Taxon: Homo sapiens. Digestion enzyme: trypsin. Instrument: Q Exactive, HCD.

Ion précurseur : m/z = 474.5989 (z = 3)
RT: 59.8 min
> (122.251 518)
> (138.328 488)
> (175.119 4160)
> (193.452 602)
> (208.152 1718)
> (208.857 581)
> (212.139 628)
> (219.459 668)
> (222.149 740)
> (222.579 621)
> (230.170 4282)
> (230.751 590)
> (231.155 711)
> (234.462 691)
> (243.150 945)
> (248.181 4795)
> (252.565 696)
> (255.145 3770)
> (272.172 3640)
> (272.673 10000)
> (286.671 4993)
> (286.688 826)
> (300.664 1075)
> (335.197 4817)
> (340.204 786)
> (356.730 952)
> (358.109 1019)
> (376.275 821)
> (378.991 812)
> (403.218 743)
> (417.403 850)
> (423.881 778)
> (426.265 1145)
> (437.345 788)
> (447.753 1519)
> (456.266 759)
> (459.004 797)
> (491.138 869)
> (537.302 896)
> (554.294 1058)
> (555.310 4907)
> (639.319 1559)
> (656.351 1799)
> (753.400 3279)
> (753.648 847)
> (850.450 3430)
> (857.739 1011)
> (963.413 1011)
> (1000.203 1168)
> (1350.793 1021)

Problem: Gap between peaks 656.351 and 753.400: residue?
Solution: Delta = 97.049; match: proline (P) (residue mass 97.053).

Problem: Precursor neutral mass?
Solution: Evaluating 3 × (m/z − 1.00728) gives 1420.775 Da.

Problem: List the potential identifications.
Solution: (tmt)-RGEPPQQQPR [firm]

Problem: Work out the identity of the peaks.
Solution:
175.119  y1
222.149  b2++
230.170  tag ion
255.145  y2-NH3
272.172  y2
286.671  b3++
335.197  b4++
426.265  b2-NH3
447.753  b6++
555.310  b3-NH3
639.319  y5-NH3
656.351  y5
753.400  y6
850.450  y7

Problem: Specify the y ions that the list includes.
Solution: y1, y2, y5, y6 and y7.

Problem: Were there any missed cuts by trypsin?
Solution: 1, namely after R1.